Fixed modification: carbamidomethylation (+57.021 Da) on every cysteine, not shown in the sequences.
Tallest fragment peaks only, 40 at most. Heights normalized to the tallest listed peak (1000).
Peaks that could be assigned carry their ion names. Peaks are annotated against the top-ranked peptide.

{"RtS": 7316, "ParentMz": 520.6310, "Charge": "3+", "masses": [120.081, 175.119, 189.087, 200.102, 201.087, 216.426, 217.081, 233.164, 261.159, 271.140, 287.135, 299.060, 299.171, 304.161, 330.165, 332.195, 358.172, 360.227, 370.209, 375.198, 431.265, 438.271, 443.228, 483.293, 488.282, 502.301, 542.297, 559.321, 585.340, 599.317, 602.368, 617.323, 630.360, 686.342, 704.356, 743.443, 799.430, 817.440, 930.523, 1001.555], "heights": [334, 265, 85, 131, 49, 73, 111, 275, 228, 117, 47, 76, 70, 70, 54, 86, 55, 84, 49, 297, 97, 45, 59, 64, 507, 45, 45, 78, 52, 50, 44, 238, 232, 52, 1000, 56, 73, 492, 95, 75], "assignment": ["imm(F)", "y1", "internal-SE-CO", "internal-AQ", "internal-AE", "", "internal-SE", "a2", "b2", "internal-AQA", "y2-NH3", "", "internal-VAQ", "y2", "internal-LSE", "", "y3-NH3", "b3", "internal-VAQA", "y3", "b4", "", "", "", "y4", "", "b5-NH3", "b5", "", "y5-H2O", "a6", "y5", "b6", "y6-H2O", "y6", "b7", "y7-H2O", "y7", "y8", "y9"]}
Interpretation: FLVAQALLSELAER
P(correct): 99%
Monoisotopic mass: 1558.8719 Da
Precursor error: -0.5 ppm
Matched intensity: 92%
Cleavages seen: 12 of 13
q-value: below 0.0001
Source protein: Isoleucine--tRNA ligase (ileS, Q8DVD3)
Position in protein: 263-276
Neutral mass: 1558.871 Da

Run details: The analysed material came from Streptococcus mutans serotype C. Bligh and Dyer protein extraction, trypsin/Lys-C digestion, nanoLC on C18 with a 260 min gradient, Q Exactive HF Orbitrap, label-free, data-dependent acquisition. Recorded for this sample: material: cytoplasmic membrane; medium: Terleckyj defined medium; genotype: srtA deletion. Digestion enzyme: trypsin. Which instrument? Q Exactive HF.